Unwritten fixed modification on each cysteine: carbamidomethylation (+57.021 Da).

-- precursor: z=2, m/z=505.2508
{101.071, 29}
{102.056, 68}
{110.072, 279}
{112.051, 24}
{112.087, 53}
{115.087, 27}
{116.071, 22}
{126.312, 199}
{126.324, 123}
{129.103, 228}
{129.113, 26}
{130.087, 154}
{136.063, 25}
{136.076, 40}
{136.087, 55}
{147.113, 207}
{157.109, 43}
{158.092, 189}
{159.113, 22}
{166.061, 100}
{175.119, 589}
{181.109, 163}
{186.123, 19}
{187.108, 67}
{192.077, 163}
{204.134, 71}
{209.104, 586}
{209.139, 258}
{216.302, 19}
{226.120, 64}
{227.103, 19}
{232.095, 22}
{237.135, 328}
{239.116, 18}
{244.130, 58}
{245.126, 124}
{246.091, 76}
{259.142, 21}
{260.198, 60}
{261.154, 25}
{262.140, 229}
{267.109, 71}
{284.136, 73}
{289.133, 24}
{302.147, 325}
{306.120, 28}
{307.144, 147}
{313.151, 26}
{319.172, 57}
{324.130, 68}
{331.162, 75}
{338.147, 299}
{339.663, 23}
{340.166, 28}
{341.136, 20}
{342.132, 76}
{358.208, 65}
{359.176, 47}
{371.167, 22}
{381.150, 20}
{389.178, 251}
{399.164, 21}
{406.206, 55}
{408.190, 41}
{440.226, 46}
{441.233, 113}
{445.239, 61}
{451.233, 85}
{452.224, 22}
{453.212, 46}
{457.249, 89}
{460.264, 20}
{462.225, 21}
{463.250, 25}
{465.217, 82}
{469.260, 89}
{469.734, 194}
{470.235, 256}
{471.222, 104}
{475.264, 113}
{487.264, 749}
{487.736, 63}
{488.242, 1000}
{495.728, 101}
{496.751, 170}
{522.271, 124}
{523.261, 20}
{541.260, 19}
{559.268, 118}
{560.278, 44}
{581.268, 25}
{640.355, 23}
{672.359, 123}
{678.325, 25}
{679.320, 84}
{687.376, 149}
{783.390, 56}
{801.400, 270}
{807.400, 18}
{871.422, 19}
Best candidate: AHEIAPEDK (high)
Precursor error: -0.6 ppm; Matched intensity: 39%; Bond coverage: 7 of 8; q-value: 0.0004; Stretches of unproven order: P6-E7
What each peak is:
- y1 +K, 147.113
- y2 +D, 262.140
- y4 +PE, 488.242
- y5 +A, 559.268
- y6 +I, 672.359
- y7 +E, 801.400
- y8 2+ +H, 469.734
- b2 +AH, 209.104
- b3 +E, 338.147
- b4 +I, 451.233
- b4 2+, 226.120
- b5 +A, 522.271
- y1-H2O, 129.103
- y1-NH3, 130.087
- y2-H2O, 244.130
- y5-H2O, 541.260
- y7-H2O, 783.390
- a2, 181.109
- int(PED), 342.132
- immonium E, 102.056
- immonium H, 110.072

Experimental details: Recorded for this sample: organism: Gallus gallus; fraction: high-pH fraction 7. The digest was prepared with trypsin. Acquired on Q Exactive with HCD.